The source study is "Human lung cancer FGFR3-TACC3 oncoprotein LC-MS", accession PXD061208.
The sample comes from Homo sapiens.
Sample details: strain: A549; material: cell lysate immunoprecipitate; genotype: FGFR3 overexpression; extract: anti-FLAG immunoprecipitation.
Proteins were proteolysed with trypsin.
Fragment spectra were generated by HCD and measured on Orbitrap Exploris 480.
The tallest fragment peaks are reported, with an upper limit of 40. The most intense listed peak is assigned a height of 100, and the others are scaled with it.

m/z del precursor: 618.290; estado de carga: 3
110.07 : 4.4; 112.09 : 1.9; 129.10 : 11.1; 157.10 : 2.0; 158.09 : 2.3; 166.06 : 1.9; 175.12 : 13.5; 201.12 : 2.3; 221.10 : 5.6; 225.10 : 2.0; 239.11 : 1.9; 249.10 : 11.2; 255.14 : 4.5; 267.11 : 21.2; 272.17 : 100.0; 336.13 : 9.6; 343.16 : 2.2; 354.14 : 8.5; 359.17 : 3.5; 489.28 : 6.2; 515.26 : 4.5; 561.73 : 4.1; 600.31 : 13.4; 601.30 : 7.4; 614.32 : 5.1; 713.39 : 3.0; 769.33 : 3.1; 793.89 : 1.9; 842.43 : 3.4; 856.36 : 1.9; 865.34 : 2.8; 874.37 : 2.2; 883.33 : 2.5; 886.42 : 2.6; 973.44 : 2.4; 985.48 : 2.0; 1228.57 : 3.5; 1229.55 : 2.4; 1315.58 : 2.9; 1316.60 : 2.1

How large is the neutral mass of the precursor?
(m/z − 1.00728) × 3 = 1851.848 Da.

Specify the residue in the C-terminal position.
Arginine (R)

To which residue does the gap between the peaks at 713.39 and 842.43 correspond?
gap=129.04; residue=glutamate (E); residue mass=129.04

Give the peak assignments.
y2+ 272.17, b2+ 267.11, y1+ 175.12, b2-H2O+ 249.10, VG-CO internal 129.10, b3-H2O+ 336.13, b3+ 354.14, y6+ 614.32, y5+ 515.26, y2-NH3+ 255.14, imm. H 110.07, b10-H2O++ 561.73, y8+ 842.43, y7+ 713.39, b8-H2O+ 865.34, b8+ 883.33, y1-NH3+ 158.09, VGAD internal 343.16, VG internal 157.10, HS internal 225.10, imm. R-NH3 112.09, a2+ 239.11, y15++ 793.89

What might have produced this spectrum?
EHSPSESEKEVVGADPR 0.99

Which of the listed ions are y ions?
y1, y2, y5, y6, y7, y8 and y15.

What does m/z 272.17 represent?
The identity of the m/z 272.17 peak is y2+: the last 2 residues (PR), charge 1+.

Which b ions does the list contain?
b2, b3 and b8.

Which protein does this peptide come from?
Transcriptional repressor NF-X1 (NFX1, Q12986), residues 148 to 164.